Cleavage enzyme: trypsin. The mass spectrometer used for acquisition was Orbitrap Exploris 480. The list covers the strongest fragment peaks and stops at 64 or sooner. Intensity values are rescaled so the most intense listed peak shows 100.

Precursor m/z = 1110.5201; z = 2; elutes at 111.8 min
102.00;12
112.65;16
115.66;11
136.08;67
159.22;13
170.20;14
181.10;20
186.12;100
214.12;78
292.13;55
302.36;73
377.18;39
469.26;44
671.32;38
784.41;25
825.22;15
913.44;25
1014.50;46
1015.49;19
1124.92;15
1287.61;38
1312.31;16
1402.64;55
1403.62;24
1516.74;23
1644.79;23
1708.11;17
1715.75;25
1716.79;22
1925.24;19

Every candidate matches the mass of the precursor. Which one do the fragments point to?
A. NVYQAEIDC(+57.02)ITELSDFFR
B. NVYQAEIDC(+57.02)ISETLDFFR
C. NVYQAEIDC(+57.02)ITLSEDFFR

A, that is, NVYQAEIDC(+57.02)ITELSDFFR. The b and y ion matches total 10 for A, 7 for B and 8 for C.

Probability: 99%
Fragment matches: 469.26 = y3 +FFR, 671.32 = y5 +SD, 784.41 = y6 +L, 913.44 = y7 +E, 1014.50 = y8 +T, 1287.61 = y10 +C(+57.02)I, 1402.64 = y11 +D, 1644.79 = y13 +EI, 214.12 = b2 +NV, 377.18 = b3 +Y, 186.12 = a2, 292.13 = int YQ, 136.08 = Y immonium